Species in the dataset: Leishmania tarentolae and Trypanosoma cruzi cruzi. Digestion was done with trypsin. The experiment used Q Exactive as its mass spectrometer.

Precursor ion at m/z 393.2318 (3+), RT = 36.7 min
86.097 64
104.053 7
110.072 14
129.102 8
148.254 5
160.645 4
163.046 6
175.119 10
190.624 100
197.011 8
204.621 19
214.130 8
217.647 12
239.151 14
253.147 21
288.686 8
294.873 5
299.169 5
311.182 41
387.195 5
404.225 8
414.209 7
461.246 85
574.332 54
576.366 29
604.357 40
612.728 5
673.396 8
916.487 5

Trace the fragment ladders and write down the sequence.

The precursor, m/z 393.2318 with charge state 3+, has neutral mass 1176.674 Da.

We read the y series from the C-terminus, starting from water plus a proton (19.018):
y1 175.119: +156.101 = R
y3 404.225: +229.106 = a gap that could be Q + T
y4 461.246: +57.021 = G
y5 574.332: +113.086 = L/I
y6 673.396: +99.064 = V
Interval from the last y ion to the full peptide (MH+): 504.28 = an unread stretch

b series from the N-terminal end, starting value H+ (1.007):
b2 214.130: +213.123 = a gap that could be G + R, or N + V
b3 311.182: +97.052 = P
b? 604.357: +293.175 = a gap that could be H + R

Given the precursor mass, the b ion at 311.182 and the y ion at 673.396 break bonds that are 194.11 apart: a gap consistent with P + P

So far the sequence reads [213.123]P[194.11]VLG[229.106]R, with masses in place of the unread parts. Read L as L or I.

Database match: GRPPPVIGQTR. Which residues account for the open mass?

GR accounts for the 213.123 gap (calc. 213.123).
PP accounts for the 194.11 gap (calc. 194.106).
QT accounts for the 229.106 gap (calc. 229.106).
Its calculated mass is 1176.673 Da, and the precursor gives 1176.674.

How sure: 99%
Assignments: 175.119 (y1 +R); 404.225 (y3 +QT); 461.246 (y4 +G); 574.332 (y5 +I); 673.396 (y6 +V); 214.130 (b2 +GR); 311.182 (b3 +P); 204.621 (b4(2+) +P); 253.147 (b5(2+) +P); 604.357 (b6 +V); 387.195 (y3-NH3); 299.169 (internal-IGQ); 86.097 (imm(L/I))